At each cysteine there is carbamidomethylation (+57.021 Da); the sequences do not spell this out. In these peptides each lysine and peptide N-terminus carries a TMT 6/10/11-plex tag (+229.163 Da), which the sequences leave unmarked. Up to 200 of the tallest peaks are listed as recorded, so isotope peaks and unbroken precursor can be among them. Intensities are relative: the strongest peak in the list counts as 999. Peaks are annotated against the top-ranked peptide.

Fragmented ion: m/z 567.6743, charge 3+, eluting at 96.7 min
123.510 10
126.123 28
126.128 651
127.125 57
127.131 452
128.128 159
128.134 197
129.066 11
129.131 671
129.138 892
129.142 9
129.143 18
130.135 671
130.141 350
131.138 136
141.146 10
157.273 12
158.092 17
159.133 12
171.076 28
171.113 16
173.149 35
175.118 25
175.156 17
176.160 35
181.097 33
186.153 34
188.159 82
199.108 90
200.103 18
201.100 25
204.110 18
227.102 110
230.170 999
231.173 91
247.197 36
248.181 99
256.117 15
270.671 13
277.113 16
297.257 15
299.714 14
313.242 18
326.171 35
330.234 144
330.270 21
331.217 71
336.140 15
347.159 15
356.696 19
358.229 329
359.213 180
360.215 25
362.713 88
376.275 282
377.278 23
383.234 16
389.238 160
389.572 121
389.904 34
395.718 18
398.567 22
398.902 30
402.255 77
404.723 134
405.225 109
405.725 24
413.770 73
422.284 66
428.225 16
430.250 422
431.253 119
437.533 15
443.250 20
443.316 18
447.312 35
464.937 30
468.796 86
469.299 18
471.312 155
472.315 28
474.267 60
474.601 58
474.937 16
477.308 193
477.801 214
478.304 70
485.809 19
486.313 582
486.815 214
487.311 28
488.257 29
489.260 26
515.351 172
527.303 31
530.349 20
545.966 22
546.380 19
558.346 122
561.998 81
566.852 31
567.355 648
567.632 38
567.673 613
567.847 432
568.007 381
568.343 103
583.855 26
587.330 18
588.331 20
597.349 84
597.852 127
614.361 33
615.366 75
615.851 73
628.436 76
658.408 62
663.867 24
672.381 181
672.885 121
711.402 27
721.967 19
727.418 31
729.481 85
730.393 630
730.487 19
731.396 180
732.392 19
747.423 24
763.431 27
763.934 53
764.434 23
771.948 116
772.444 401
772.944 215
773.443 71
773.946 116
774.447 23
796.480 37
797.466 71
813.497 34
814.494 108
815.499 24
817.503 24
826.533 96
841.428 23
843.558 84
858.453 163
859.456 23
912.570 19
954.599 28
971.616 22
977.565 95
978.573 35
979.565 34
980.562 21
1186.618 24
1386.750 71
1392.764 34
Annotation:
- 376.275: y(1)
- 843.558: y(5)
- 422.284: y(5)^2+
- 971.616: y(6)
- 486.313: y(6)^2+
- 615.851: y(9)^2+
- 358.229: b(1)
- 471.312: b(2)
- 558.346: b(3)
- 615.366: b(4)
- 730.393: b(5)
- 858.453: b(6)
- 515.351: y(2)-NH3
- 628.436: y(3)-NH3
- 729.481: y(4)-NH3
- 826.533: y(5)-NH3
- 413.770: y(5)-NH3^2+
- 954.599: y(6)-NH3
- 477.308: y(6)-H2O^2+
- 477.801: y(6)-NH3^2+
- 597.349: b(4)-H2O
- 841.428: b(6)-NH3
- 330.234: a(1)
- 443.316: a(2)
- 530.349: a(3)
- 561.998: prec-NH3^3+
- 567.673: prec^3+
- 171.113: internal PT-CO
- 181.097: internal PT-H2O
- 199.108: internal PT
- 230.170: intact tag
- 126.123: reporter ion
- 126.128: reporter ion
- 127.125: reporter ion
- 127.131: reporter ion
- 128.128: reporter ion
- 128.134: reporter ion
- 129.131: reporter ion
- 129.138: reporter ion
- 129.142: reporter ion
- 129.143: reporter ion
- 130.135: reporter ion
- 130.141: reporter ion
- 131.138: reporter ion
- 231.173: intact tag iso1
- 377.278: y(1) iso1
- 472.315: b(2) iso1
- 478.304: y(6)-NH3^2+ iso1
- 486.815: y(6)^2+ iso1
- 568.007: prec^3+ iso1
- 568.343: prec^3+ iso2
- 730.487: y(4)-NH3 iso1
- 731.396: b(5) iso1
- 859.456: b(6) iso1
Peptide: QLSGDQPTIRK
Match confidence: very high
PTMs: only the fixed ones
Theoretical neutral mass: 1699.9987 Da
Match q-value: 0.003
Stretches of unproven order: P7-R10

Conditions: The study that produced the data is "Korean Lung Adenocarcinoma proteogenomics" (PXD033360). Organism: Homo sapiens. Experimental condition: material: lung tissue; clinical group: never-smoker lung adenocarcinoma without EGFR or ALK alteration; extract: tryptic peptides, high-pH reversed-phase fraction, global proteome; fraction: 2. Protease for the digest: trypsin. Fragmentation by HCD; spectra measured on Q Exactive.